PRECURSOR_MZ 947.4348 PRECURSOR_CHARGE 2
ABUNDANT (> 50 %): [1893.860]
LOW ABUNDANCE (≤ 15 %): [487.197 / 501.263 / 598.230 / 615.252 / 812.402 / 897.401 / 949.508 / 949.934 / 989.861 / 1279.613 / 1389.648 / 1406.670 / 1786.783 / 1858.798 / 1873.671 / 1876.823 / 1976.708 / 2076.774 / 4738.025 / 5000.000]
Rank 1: GNWEQPQNQNQTQH(cam)K
Reliability: 0.35
Neutral mass: 1892.855 Da
Labelled peaks:
487.197	b4
598.230	b5-17
615.252	b5
812.402	y6
1279.613	y10
1389.648	y11-18
1893.860	precursor

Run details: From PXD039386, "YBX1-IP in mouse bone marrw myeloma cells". Sample from Mus musculus. Conditions of this sample: material: bone marrow myeloma cells; treatment: immunoprecipitation with anti-YBX1 antibody; extract: YBX1 immunoprecipitate, in-gel trypsin digest. The protein sample was treated with trypsin for digestion. Fragmentation: CID; instrument: Q Exactive HF.